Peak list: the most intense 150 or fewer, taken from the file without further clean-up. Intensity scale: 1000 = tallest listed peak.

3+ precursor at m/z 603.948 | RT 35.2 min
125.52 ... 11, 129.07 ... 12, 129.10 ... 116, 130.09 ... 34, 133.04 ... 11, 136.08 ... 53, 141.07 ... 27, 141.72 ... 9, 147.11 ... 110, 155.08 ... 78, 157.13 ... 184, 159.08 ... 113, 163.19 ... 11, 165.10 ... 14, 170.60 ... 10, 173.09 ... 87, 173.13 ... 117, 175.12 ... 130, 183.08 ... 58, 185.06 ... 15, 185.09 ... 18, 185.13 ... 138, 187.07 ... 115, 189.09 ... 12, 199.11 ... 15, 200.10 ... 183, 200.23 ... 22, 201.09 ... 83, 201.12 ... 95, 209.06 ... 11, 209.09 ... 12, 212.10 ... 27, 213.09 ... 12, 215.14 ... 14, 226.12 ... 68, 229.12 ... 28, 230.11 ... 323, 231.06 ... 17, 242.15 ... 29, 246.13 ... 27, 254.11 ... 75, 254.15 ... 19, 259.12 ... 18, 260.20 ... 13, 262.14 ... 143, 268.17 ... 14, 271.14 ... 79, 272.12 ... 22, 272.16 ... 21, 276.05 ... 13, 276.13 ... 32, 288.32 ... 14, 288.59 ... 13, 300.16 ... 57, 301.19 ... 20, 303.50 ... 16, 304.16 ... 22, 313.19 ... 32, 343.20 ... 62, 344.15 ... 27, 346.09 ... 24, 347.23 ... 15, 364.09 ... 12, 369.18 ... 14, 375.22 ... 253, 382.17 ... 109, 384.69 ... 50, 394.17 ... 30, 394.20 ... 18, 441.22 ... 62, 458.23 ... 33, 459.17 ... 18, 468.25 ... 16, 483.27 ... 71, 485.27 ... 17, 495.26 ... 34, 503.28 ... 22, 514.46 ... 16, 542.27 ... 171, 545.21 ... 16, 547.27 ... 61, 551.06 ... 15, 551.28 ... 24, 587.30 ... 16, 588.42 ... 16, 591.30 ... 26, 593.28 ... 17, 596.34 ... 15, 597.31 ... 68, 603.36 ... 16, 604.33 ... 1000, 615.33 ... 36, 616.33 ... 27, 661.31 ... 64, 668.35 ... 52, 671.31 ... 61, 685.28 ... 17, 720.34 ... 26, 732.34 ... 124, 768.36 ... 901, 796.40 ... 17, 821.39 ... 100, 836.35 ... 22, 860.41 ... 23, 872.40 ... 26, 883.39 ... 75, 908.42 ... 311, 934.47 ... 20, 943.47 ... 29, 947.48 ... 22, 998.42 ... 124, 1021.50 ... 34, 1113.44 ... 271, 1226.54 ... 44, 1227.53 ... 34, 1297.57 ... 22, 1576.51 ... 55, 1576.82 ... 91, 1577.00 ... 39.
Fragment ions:
173.09	a2+
175.12	y1+
183.08	b2-H2O+
201.09	b2+
254.11	b3-H2O+
271.14	internal-AAQ
272.12	b3+
304.16	y2+
313.19	internal-AQL
344.15	internal-LDD
346.09	internal-DDD
382.17	b4-H2O+
384.69	y6++
441.22	y3+
459.17	internal-LDDD
495.26	b5-H2O+
542.27	y4+
671.31	y5+
768.36	y6+
883.39	y7+
998.42	y8+
1113.44	y9+
1297.57	y11+
Suggested sequence: EAAQLALDDDPETHER (confidence 99%)
Modified residues: none; Theoretical neutral mass: 1808.8177 Da; Matched intensity: 31%; Cleavages seen: 12 of 15; Protein match: Putative atp-dependent transporter (G4VB63); Residues: 203-218; Organism: Schistosoma mansoni; Precursor neutral mass: 1808.822 Da; Stretches of unproven order: E1-A2, Q4-L5, A6-L7
Probable second peptide in the scan: DALSTEDESLK, 2+, precursor 604.29. Ions: y1+ 147.11, b2+ 187.07, y2+ 260.20, b3+ 300.16, y3+ 347.23, y5+ 591.30, y6+ 720.34, y7+ 821.39, y8+ 908.42

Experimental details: Biological source: Schistosoma mansoni. Experimental condition: material: esophageal fragment; time: adult, 45 days after mouse infection. The digesting enzyme was trypsin.